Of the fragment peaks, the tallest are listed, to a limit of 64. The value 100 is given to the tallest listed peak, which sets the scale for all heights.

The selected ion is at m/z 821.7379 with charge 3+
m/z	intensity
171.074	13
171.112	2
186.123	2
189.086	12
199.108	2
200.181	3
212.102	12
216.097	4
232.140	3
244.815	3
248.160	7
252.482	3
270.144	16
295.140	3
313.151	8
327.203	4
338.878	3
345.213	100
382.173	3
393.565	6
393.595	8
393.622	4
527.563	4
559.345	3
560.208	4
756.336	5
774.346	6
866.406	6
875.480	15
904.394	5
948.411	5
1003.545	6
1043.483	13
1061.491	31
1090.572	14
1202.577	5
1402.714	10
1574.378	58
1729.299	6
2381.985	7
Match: STVSSTM[+15.9949]HTLPNTSQSTQTIPTK (0.90)
PTMs: oxidation on M7; Molecular formula: C101H171N29O40S; Calculated monoisotopic mass: 2462.1959 Da; Intensity explained: 66%; Bonds covered: 9 of 22
Explained peaks: 171.074 = b2-H2O | 171.112 = int(PT-CO) | 189.086 = b2 | 199.108 = int(PT) | 212.102 = int(PN) | 216.097 = int(NT) | 248.160 = y2 | 270.144 = b3-H2O | 295.140 = int(PNT-H2O) | 313.151 = int(PNT) | 327.203 = y3-H2O | 345.213 = y3 | 559.345 = y5 | 875.480 = y8 | 948.411 = b9 | 1003.545 = y9 | 1043.483 = b10-H2O | 1061.491 = b10 | 1090.572 = y10 | 1402.714 = y13

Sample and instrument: The sample was obtained from Schistosoma mansoni. Recorded for this sample: material: esophageal fragment of adult worm; time: adult, 45 days after mouse infection. Digestion protease: trypsin. Recorded on Q Exactive HF.